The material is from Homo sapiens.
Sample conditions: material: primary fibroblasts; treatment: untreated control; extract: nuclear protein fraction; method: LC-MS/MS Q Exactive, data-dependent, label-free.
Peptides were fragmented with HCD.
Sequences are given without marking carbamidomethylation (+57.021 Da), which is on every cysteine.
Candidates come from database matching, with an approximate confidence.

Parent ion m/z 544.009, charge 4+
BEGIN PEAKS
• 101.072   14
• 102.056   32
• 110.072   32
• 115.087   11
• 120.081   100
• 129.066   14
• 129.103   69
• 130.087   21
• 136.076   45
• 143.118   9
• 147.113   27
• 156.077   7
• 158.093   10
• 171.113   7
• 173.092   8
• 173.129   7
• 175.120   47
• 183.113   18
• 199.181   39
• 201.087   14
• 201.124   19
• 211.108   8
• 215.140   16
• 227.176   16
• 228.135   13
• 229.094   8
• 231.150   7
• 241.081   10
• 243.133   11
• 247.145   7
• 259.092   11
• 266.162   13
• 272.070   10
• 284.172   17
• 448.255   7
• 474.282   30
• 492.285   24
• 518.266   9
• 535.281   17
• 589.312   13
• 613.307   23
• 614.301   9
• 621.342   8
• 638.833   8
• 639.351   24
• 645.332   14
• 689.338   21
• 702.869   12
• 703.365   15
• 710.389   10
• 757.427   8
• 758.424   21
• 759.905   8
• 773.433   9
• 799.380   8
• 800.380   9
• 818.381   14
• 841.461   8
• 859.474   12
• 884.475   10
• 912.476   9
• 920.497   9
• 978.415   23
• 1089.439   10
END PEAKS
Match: KTVYFAEEVQCEGNSFHK 99%
PTMs: only the fixed ones; Monoisotopic mass: 2171.9946 Da; Measured neutral mass: 2172.007 Da; Order taken from the database: K1-Y4, E7-Q10, G13-F16
Assigned peaks: Q immonium 101.072 | E immonium 102.056 | H immonium 110.072 | F immonium 120.081 | y1-H2O 129.103 | y1-NH3 130.087 | Y immonium 136.076 | y1 147.113 | y2-H2O 266.162 | y2 284.172 | b4 492.285 | y5-H2O 614.301 | b5-H2O 621.342 | b5 639.351 | y6 689.338 | b6 710.389 | y7 818.381 | y8 978.415 | y9-NH3 1089.439